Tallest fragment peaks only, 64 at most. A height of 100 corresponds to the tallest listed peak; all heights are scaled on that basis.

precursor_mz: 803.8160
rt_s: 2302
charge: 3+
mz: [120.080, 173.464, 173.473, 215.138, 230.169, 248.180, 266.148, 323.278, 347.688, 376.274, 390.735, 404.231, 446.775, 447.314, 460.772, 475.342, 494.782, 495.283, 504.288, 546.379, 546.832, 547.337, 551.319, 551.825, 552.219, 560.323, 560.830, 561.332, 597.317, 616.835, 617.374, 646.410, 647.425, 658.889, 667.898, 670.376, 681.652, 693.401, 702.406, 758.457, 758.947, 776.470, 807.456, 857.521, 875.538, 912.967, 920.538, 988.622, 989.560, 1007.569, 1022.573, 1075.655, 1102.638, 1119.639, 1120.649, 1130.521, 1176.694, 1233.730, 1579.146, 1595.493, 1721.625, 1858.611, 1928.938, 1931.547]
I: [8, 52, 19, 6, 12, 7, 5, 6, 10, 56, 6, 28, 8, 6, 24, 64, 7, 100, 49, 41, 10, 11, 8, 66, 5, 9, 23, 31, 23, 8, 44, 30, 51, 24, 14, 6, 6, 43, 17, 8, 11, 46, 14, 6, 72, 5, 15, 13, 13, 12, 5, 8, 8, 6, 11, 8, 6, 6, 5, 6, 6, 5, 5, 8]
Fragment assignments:
ion	m/z
y(1) +K[+229.1629]	376.274
y(2) +V	475.342
y(3) +A	546.379
y(4) +T	647.425
y(5) +E	776.470
y(6) +V	875.538
y(7) +I	988.622
y(8) +S	1075.655
y(9) +T	1176.694
b(3) +[+229.1629]-THE	597.317
b(4)++ +P	347.688
b(5) +L	807.456
b(5)++	404.231
b(6) +L	920.538
b(6)++	460.772
b(7) +S	1007.569
b(7)++	504.288
b(8) +I	1120.649
b(8)++	560.830
b(9) +L	1233.730
b(9)++	617.374
b(10)++ +T	667.898
y(5)-H2O	758.457
y(6)-H2O	857.521
b(7)-H2O	989.560
b(7)-H2O++	495.283
b(8)-H2O	1102.638
b(8)-H2O++	551.825
b(10)-H2O++	658.889
b(11)-H2O++	702.406
b(12)-H2O++	758.947
int. LT	215.138
cleaved tag	230.169
b(8)++ isotope	561.332
Possible sequences:
#1 [+229.1629]-THEPLLSILTSIVETAVK[+229.1629] | 99%
Calculated mass: 2408.4296 Da; Precursor mass error: -1.4 ppm; Share of listed intensity explained: 75%; Cleavages seen: 15 of 17; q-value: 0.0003; Measured neutral mass: 2408.426 Da; Residues whose order the peaks leave open: T1-E3

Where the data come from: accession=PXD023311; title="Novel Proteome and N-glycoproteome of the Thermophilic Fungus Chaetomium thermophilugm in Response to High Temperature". The sample was prepared from Thermochaetoides thermophila. The sample: strain: CGMCC 3.17990; material: mycelium; medium: CCM medium; time: 3 days growth; temperature: 30, 50 and 55 °C mixed in one TMT set; fraction: 8. Protein digestion was performed with trypsin. Data were collected with HCD fragmentation on Q Exactive Plus.